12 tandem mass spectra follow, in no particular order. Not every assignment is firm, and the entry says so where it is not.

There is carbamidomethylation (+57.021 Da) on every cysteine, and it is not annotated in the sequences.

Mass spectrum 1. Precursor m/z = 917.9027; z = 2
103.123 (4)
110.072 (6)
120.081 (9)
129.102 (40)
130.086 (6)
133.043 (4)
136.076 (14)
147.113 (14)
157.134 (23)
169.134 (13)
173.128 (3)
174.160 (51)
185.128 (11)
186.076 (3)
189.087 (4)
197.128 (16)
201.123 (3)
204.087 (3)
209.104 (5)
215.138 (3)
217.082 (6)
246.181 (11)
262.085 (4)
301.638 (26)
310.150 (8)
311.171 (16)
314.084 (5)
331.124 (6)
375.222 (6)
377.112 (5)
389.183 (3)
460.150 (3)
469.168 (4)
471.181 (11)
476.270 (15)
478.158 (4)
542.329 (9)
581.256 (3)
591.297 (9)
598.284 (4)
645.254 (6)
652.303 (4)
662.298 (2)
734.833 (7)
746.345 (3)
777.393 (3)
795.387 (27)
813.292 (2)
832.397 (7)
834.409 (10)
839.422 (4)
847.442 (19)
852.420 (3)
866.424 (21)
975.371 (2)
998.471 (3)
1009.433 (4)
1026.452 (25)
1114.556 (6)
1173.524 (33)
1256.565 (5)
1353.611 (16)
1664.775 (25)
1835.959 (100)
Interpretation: AITDNM[+15.9949]FCAGFDTEVK (confident, 99%)
Peak assignments: 120.081: imm. F; 129.102: y1-H2O; 130.086: y1-NH3; 133.043: imm. C(cam); 147.113: y1; 157.134: a2; 185.128: b2; 246.181: y2; 331.124: internal TDN; 375.222: y3; 377.112: internal DNM[+15.9949]; 476.270: y4; 478.158: internal TDNM[+15.9949]; 591.297: y5; 598.284: b6-CH4SO; 645.254: b6-NH3; 795.387: y7; 866.424: y8; 1009.433: y9-NH3; 1026.452: y9; 1173.524: y10; 1256.565: y11-CH4SO

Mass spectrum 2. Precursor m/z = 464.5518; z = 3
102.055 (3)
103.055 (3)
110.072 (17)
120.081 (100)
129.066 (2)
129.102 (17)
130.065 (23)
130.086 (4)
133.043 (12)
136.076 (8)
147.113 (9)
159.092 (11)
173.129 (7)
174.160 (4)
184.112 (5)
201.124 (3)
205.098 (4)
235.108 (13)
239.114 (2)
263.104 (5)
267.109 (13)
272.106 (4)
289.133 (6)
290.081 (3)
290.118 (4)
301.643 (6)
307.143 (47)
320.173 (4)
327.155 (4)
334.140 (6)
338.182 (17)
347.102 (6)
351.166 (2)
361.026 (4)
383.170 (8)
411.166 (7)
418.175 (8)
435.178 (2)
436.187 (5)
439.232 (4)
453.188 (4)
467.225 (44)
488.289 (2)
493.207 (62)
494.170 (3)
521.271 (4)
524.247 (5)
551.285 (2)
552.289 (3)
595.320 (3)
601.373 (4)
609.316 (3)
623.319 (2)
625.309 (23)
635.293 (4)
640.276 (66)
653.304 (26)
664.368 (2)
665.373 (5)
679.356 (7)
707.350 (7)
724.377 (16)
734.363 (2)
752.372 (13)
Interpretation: SLHEWVFGECK (confident, 99%)
Peak assignments: 102.055: imm. E; 110.072: imm. H; 120.081: imm. F; 129.102: y1-H2O; 130.086: y1-NH3; 133.043: imm. C(cam); 147.113: y1; 159.092: imm. W; 173.129: a2; 201.124: b2; 205.098: internal FG; 239.114: internal HE-CO; 267.109: internal HE; 289.133: y2-H2O; 290.081: internal EC; 290.118: y2-NH3; 307.143: y2; 320.173: b3-H2O; 327.155: b5 2+; 334.140: internal FGE; 338.182: b3; 347.102: internal GEC; 418.175: y3-H2O; 435.178: internal HEW-H2O; 436.187: y3; 439.232: a4; 453.188: internal HEW; 467.225: b4; 493.207: y4; 494.170: internal FGEC; 625.309: a5; 635.293: b5-H2O; 640.276: y5; 653.304: b5; 724.377: a6; 734.363: b6-H2O; 752.372: b6

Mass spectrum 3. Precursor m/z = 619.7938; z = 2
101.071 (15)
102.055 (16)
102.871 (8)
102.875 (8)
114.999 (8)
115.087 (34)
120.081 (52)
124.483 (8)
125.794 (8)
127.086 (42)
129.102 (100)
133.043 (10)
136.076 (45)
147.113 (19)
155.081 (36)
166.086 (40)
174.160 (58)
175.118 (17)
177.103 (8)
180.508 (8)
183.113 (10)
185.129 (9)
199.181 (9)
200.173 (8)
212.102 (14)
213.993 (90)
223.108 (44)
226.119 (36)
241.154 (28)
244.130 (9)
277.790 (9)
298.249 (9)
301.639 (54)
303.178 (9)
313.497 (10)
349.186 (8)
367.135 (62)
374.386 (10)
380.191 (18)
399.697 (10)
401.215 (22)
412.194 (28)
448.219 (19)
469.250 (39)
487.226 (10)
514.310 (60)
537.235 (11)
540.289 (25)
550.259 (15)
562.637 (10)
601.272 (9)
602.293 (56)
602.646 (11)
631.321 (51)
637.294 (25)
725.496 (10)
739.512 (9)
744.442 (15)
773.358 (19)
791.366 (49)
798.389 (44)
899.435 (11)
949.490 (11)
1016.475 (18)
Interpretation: GPPGPSGSPGPQGF (probable, 90%)
Peak assignments: 101.071: imm. Q; 120.081: imm. F; 127.086: a2; 155.081: b2; 166.086: y1; 223.108: y2; 349.186: internal PPGP; 380.191: internal PGPQ; 448.219: y4; 550.259: b7; 602.293: y6; 637.294: b8; 773.358: b10-H2O; 791.366: b10; 1016.475: b12

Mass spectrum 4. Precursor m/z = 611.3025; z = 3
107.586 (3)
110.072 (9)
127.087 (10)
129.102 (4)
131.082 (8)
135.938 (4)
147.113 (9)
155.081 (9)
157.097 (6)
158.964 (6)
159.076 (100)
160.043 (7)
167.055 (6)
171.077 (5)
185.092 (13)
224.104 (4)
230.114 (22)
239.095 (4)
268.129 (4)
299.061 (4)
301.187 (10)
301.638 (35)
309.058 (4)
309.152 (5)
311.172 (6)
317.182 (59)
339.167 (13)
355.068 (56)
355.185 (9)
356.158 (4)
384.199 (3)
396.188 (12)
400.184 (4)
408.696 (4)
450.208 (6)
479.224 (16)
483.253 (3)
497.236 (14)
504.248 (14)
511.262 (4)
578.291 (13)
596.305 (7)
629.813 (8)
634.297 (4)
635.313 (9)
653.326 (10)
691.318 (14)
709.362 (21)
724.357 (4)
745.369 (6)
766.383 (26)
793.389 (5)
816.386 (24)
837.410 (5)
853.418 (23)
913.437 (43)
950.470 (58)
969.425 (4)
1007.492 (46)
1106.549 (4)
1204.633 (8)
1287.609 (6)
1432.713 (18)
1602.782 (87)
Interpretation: TGAP[+15.9949]GPAGTVGPSGPTGHP[+15.9949]GK (likely, 75%)
Peak assignments: 110.072: imm. H; 127.087: internal GP-CO; 129.102: y1-H2O; 131.082: a2; 147.113: y1; 155.081: internal GP; 157.097: internal VG; 159.076: b2; 171.077: internal P[+15.9949]G; 185.092: internal AP[+15.9949]; 230.114: b3; 268.129: internal P[+15.9949]GP; 317.182: y3; 339.167: internal AP[+15.9949]GP; 355.185: y7 2+; 396.188: internal P[+15.9949]GPAG; 400.184: b5; 479.224: b6-H2O; 483.253: internal PAGTVG; 497.236: b6; 504.248: y11 2+; 511.262: y5; 709.362: y7; 745.369: y17 2+; 766.383: y8; 793.389: y18-NH3 2+; 837.410: y19 2+; 853.418: y9; 950.470: y10; 1007.492: y11; 1106.549: y12; 1432.713: y16; 1602.782: y18

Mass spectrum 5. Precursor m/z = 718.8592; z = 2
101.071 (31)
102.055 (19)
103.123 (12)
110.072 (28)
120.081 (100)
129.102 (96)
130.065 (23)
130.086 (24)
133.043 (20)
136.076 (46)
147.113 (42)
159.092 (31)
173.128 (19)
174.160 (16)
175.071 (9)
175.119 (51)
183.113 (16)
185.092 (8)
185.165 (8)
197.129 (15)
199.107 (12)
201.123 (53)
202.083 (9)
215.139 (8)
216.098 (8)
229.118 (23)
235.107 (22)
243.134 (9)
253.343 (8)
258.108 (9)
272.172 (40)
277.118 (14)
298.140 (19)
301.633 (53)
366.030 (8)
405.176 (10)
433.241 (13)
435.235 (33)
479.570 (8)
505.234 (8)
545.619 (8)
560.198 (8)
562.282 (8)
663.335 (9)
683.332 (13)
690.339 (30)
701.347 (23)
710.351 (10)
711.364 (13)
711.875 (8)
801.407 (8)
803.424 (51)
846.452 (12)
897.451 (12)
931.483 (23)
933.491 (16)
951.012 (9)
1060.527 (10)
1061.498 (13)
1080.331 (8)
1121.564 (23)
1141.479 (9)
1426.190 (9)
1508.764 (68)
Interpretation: LDFEQLQESQAK with an M+1 precursor (confident, 99%)
Peak assignments: 101.071: imm. Q; 102.055: imm. E; 120.081: imm. F; 129.102: y1-H2O; 130.086: y1-NH3; 147.113: y1; 201.123: a2; 229.118: b2; 405.176: internal FEQ; 433.241: y4; 505.234: b4; 562.282: y5; 690.339: y6; 803.424: y7; 931.483: y8; 1060.527: y9

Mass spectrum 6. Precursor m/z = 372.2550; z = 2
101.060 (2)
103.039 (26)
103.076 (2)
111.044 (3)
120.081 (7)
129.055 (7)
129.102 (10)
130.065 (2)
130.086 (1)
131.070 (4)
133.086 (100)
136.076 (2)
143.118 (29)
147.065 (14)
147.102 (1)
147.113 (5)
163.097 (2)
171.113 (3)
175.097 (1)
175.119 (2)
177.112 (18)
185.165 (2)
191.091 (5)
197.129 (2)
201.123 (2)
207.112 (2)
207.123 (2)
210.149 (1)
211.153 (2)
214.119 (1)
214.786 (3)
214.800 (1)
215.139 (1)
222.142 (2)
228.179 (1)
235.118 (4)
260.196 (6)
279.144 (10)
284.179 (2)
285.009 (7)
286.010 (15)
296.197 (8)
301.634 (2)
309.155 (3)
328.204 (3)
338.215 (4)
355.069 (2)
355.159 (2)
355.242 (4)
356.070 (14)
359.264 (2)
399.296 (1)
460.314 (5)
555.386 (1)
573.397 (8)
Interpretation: GILTVIK (probable, 85%)
Peak assignments: 129.102: y1-H2O; 130.086: y1-NH3; 143.118: a2; 147.113: y1; 171.113: b2; 260.196: y2; 359.264: y3; 460.314: y4; 555.386: y5-H2O; 573.397: y5

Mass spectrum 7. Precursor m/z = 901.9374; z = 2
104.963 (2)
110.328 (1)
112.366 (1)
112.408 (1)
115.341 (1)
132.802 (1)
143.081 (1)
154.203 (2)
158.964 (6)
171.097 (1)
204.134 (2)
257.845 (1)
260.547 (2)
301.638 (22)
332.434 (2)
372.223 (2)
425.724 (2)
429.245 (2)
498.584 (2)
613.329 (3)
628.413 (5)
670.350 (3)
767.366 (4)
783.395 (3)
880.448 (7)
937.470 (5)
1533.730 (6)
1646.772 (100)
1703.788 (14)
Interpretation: VGP[+15.9949]P[+15.9949]GPAGNSGPP[+15.9949]GPSGPAGK (likely, 65%) / VGP[+15.9949]PGP[+15.9949]AGNSGPP[+15.9949]GPSGPAGK (unlikely, 5%)
The fragments leave the site open.
Peak assignments, assuming the first: 204.134: y2; 372.223: y4; 429.245: y5; 613.329: y7; 670.350: y8; 767.366: y18 2+; 783.395: y9; 880.448: y10; 937.470: y11; 1533.730: y18; 1646.772: y19; 1703.788: y20

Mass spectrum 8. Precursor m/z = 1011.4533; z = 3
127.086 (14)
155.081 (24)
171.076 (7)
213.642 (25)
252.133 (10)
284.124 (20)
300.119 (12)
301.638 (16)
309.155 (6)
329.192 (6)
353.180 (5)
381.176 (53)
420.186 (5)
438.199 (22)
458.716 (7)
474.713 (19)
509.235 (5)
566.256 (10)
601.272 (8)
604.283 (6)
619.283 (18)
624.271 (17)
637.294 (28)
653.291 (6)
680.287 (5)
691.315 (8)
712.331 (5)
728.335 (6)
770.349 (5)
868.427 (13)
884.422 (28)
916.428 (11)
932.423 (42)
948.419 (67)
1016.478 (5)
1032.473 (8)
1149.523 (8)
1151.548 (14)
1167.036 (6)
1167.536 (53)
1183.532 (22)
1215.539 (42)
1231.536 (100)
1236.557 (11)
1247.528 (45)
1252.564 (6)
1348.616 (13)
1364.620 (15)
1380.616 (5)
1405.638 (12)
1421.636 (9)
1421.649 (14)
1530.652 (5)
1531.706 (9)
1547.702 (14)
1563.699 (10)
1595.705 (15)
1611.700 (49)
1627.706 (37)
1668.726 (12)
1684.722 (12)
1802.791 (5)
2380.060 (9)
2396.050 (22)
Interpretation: GPPGPSGSPGPQGFQGPPGEP[+15.9949]GEP[+15.9949]GSSGAM[+15.9949]GPR (unlikely, 30%) / GPPGPSGSP[+15.9949]GPQGFQGPPGEPGEP[+15.9949]GSSGAM[+15.9949]GPR (unlikely, 5%)
The fragments leave the site open.
Peak assignments, assuming the first: 127.086: a2; 155.081: b2; 252.133: b3; 284.124: internal PGE; 300.119: internal GEP[+15.9949]; 309.155: b4; 329.192: y3; 381.176: internal PPGE; 474.713: y10 2+; 604.283: y6; 619.283: b8-H2O; 624.271: y13 2+; 637.294: b8; 691.315: y7; 884.422: y10-CH4SO; 948.419: y10; 1016.478: b12; 1183.532: y13-CH4SO; 1247.528: y13; 1348.616: b15; 1405.638: b16; 1530.652: y16; 1563.699: y17-CH4SO; 1627.706: y17; 1684.722: y18; 2396.050: y25

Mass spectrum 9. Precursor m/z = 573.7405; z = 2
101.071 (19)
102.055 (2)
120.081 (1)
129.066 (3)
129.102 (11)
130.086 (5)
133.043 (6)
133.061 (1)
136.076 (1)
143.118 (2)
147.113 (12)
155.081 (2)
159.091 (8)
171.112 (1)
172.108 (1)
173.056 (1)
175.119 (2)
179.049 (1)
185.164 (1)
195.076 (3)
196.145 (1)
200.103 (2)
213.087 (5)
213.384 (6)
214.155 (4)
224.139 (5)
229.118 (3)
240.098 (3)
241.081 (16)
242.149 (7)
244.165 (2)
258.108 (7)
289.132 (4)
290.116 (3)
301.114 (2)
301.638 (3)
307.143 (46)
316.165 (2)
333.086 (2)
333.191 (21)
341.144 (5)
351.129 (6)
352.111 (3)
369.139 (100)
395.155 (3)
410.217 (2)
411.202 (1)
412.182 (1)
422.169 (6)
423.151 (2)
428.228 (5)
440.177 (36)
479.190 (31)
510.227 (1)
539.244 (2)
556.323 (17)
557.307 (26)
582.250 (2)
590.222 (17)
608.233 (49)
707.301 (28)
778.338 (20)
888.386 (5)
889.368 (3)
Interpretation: EE[-18.0106]QAVEGDCK (possible, 45%) / E[-18.0106]EQAVEGDCK (possible, 45%)
The fragments leave the site open.
Peak assignments, assuming the first: 101.071: imm. Q; 102.055: a1; 129.102: y1-H2O; 130.086: y1-NH3; 133.043: imm. C(cam); 143.118: internal AV-CO; 147.113: y1; 171.112: internal AV; 172.108: internal QA-CO; 173.056: internal GD; 200.103: internal QA; 213.087: a2; 229.118: internal VE; 240.098: internal E[-18.0106]Q; 241.081: b2; 289.132: y2-H2O; 290.116: y2-NH3; 307.143: y2; 333.086: internal GDC; 341.144: a3; 351.129: b3-H2O; 352.111: b3-NH3; 369.139: b3; 412.182: a4; 422.169: y3; 423.151: b4-NH3; 440.177: b4; 479.190: y4; 539.244: b5; 590.222: y5-H2O; 608.233: y5; 707.301: y6; 778.338: y7; 888.386: y8-H2O; 889.368: y8-NH3

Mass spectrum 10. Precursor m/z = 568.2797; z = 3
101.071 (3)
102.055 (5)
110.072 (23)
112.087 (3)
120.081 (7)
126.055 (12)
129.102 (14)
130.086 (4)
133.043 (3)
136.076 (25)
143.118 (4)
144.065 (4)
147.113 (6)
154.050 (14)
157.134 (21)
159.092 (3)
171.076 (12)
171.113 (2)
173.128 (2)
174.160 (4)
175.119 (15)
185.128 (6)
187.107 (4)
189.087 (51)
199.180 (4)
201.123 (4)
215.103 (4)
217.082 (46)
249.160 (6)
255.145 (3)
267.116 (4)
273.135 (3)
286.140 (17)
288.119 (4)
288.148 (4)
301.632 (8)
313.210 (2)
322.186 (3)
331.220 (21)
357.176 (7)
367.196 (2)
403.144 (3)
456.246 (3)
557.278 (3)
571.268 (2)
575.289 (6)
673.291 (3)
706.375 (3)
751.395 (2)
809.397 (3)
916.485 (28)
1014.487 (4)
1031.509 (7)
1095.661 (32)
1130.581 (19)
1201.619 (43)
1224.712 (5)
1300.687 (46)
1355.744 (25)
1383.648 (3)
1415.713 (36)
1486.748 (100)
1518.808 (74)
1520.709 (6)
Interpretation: SEADVAVDLIN[+0.9840]EDRR (confident, 99%)
Peak assignments: 102.055: imm. E; 112.087: imm. R-NH3; 143.118: internal VA-CO; 171.113: internal VA; 175.119: y1; 187.107: internal DV-CO; 189.087: a2; 215.103: internal DV; 217.082: b2; 286.140: internal ADV; 288.119: b3; 288.148: y4 2+; 313.210: y2-H2O; 331.220: y2; 357.176: internal ADVA; 403.144: b4; 557.278: y4-H2O; 575.289: y4; 673.291: y5-NH3; 916.485: y7; 1014.487: y8-NH3; 1031.509: y8; 1130.581: y9; 1201.619: y10; 1300.687: y11; 1415.713: y12; 1486.748: y13

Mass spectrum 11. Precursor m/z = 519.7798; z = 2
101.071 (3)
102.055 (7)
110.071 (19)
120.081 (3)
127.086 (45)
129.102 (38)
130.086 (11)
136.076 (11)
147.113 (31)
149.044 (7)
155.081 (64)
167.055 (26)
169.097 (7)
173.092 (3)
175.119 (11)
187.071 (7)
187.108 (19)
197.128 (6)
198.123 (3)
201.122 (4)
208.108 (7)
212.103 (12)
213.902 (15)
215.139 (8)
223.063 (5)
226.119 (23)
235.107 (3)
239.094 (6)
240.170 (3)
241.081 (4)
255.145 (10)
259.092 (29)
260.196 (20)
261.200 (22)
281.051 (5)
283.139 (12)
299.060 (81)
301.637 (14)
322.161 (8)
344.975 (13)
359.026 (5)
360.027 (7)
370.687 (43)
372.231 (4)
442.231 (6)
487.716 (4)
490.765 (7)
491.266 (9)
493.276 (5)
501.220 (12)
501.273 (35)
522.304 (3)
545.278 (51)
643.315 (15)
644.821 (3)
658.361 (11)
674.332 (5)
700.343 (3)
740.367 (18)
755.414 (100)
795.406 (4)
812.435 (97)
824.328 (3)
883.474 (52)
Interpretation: GPAGPIGQQGR with an M+1 precursor (confident, 99%)
Peak assignments: 101.071: imm. Q; 127.086: a2; 155.081: b2; 169.097: internal PA; 175.119: y1; 198.123: a3; 208.108: b3-H2O; 226.119: b3; 255.145: a4; 283.139: b4; 490.765: y10 2+; 491.266: y10 2+ isotope; 493.276: b6; 545.278: y5; 658.361: y6; 755.414: y7; 795.406: y8-NH3; 812.435: y8; 883.474: y9

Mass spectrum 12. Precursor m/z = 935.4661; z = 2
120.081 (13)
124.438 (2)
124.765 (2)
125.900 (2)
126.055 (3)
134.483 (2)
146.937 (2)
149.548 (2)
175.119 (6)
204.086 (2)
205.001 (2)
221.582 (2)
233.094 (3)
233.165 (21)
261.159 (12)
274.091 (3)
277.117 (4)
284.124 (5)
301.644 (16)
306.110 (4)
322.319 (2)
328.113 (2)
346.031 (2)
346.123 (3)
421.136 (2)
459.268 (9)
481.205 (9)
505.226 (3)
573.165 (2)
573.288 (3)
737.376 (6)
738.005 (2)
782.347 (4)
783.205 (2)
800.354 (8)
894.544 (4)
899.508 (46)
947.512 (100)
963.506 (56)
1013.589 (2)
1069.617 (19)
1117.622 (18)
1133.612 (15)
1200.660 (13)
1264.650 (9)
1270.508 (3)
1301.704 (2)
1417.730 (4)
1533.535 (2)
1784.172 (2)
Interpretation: LFEDTM[+15.9949]GLPLFMGQVR (probable, 85%) / LFEDTMGLP[+15.9949]LFMGQVR (unlikely, 15%)
The fragments leave the site open.
Peak assignments, assuming the first: 120.081: imm. F; 175.119: y1; 233.165: a2; 261.159: b2; 277.117: internal FE; 306.110: internal TM[+15.9949]G; 328.113: internal EDT-H2O; 346.123: internal EDT; 421.136: internal DTM[+15.9949]G; 459.268: y4; 505.226: b4; 737.376: y6; 947.512: y8; 1117.622: y10; 1200.660: y11-CH4SO; 1264.650: y11; 1301.704: y12-CH4SO

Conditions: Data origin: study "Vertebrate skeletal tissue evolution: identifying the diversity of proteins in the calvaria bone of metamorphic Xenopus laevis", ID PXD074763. Biological source: Xenopus laevis. Digestion was done with trypsin. Measured on Q Exactive HF-X. The peak lists were processed by MaxQuant, which moves fragments of known charge to their 1+ m/z.